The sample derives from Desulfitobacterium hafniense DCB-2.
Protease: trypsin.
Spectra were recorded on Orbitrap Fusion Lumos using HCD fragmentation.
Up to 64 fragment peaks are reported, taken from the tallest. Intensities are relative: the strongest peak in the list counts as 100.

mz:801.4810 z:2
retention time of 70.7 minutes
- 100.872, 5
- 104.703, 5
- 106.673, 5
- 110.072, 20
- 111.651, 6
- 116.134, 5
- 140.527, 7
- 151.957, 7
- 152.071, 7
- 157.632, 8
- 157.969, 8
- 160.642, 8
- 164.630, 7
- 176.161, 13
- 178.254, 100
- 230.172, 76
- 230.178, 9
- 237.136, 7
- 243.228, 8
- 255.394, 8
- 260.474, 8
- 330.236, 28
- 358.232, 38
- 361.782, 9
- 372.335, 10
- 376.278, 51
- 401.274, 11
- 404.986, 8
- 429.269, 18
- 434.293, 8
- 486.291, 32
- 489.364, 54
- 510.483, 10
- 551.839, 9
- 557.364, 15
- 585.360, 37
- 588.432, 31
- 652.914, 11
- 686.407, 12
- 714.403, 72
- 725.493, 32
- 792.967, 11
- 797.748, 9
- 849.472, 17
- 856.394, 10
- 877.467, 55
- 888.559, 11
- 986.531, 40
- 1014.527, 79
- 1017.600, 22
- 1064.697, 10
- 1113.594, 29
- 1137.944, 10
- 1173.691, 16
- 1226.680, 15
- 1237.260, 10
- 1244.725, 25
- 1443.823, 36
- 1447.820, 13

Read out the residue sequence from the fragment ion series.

The precursor ion at m/z 801.4810 carries charge 2+, so its neutral mass is 1600.947 Da.

From a start of water plus a proton (19.018), the y ions read from the C-terminal end:
y1 376.278: +357.260 = K(+229.16)
y2 489.364: +113.086 = L/I
y3 588.432: +99.068 = V
y4 725.493: +137.061 = H
y5 888.559: +163.066 = Y
y6 1017.600: +129.041 = E
y ion 1173.691: +156.091 = a gap (could be R, or G + V, in either order)
y ion 1244.725: +71.034 = A
Intact peptide (MH+) less the final y ion: 357.23 = Q with the terminal +229.16

The b ladder begins at 1.007 (a proton) and is read from the N-terminus:
b1 358.232: +357.225 = Q with the terminal +229.16
b2 429.269: +71.037 = A
b3 486.291: +57.022 = G
b4 585.360: +99.069 = V
b5 714.403: +129.043 = E
b6 877.467: +163.064 = Y
b7 1014.527: +137.060 = H
b8 1113.594: +99.067 = V
b9 1226.680: +113.086 = L/I
Going from the last b ion to the whole peptide (MH+ minus water): 357.26 = K(+229.16)

The peptide that matches is (tmt)-QAGVEYHVLK(tmt), with a calculated mass of 1600.934 Da. The steps do not tell L from I, so the letters chosen there are not shown by the ladders.

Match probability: 99%
Fragment annotation:
| m/z | ion |
|---|---|
| 110.072 | imm H |
| 230.172 | cleaved tag |
| 237.136 | internal HV |
| 330.236 | a1 |
| 358.232 | b1 |
| 376.278 | y1 |
| 401.274 | a2 |
| 429.269 | b2 |
| 486.291 | b3 |
| 489.364 | y2 |
| 557.364 | a4 |
| 585.360 | b4 |
| 588.432 | y3 |
| 686.407 | a5 |
| 714.403 | b5 |
| 725.493 | y4 |
| 792.967 | prec-NH3 2+ |
| 849.472 | a6 |
| 877.467 | b6 |
| 888.559 | y5 |
| 986.531 | a7 |
| 1014.527 | b7 |
| 1017.600 | y6 |
| 1113.594 | b8 |
| 1173.691 | y8 |
| 1226.680 | b9 |
| 1244.725 | y9 |